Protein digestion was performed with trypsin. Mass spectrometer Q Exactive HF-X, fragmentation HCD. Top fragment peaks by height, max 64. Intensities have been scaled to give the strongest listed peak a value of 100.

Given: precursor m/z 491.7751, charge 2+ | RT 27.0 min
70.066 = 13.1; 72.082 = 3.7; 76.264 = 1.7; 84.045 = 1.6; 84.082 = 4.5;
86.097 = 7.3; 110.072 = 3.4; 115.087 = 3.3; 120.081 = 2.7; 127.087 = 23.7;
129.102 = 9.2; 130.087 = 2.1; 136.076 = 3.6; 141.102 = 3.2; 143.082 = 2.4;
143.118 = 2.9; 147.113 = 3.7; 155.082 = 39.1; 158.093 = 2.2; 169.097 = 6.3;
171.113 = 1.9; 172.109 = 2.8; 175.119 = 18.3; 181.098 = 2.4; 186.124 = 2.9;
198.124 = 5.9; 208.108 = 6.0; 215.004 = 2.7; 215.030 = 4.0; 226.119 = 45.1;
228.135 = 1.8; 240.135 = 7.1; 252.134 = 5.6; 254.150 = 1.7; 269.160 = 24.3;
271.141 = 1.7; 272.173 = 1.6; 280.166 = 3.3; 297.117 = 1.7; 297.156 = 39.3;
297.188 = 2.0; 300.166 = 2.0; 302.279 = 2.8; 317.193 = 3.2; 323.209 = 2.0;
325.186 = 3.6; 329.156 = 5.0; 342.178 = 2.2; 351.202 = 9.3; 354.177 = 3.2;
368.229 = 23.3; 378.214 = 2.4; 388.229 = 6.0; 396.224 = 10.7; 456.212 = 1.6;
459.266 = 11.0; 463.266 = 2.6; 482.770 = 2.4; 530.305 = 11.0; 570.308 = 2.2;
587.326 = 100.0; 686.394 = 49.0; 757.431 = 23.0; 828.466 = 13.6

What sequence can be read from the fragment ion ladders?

The precursor is at m/z 491.7751, its charge is 2+, and its neutral mass is 981.536 Da.

y series, read from the C-terminus, beginning at water plus a proton (19.018):
y1 175.119: +156.101 = R
y3 317.193: +142.074 = maybe A + A
y4 388.229: +71.036 = A
y5 459.266: +71.037 = A
y6 530.305: +71.039 = A
y7 587.326: +57.021 = G
y8 686.394: +99.068 = V
y9 757.431: +71.037 = A
y10 828.466: +71.035 = A
Gap between the last y ion and the whole peptide (MH+): 154.08 = a gap that may be G + P (this step gives no order)

b ions read from the N-terminal end; the starting point is a proton (1.007):
b2 155.082: +154.075 = a gap that may be G + P (this step gives no order)
b3 226.119: +71.037 = A
b4 297.156: +71.037 = A
b5 396.224: +99.068 = V

Combined: [154.075]AAVGAAA[142.074]R. These steps give only the mass of each gap.

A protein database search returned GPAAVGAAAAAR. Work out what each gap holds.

The gap of 154.075 is GP, calculated 154.074.
The gap of 142.074 is AA, calculated 142.074.
The whole peptide comes to 981.536 Da, against 981.536 measured.

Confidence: firm
What each peak is:
| m/z | ion |
|---|---|
| 175.119 | y1 |
| 317.193 | y3 |
| 388.229 | y4 |
| 459.266 | y5 |
| 530.305 | y6 |
| 587.326 | y7 |
| 686.394 | y8 |
| 757.431 | y9 |
| 828.466 | y10 |
| 463.266 | y11++ |
| 155.082 | b2 |
| 226.119 | b3 |
| 297.156 | b4 |
| 396.224 | b5 |
| 158.093 | y1-NH3 |
| 300.166 | y3-NH3 |
| 208.108 | b3-H2O |
| 378.214 | b5-H2O |
| 127.087 | a2 |
| 198.124 | a3 |
| 269.160 | a4 |
| 368.229 | a5 |
| 482.770 | precursor-H2O++ |
| 115.087 | int(AA-CO) |
| 141.102 | int(PA-CO) |
| 143.082 | int(AA) |
| 143.118 | int(AV-CO) |
| 169.097 | int(PA) |
| 171.113 | int(AV) |
| 228.135 | int(AVG) |
| 240.135 | int(PAA) |
| 271.141 | int(GAAA) |
| 70.066 | P immonium |
| 72.082 | V immonium |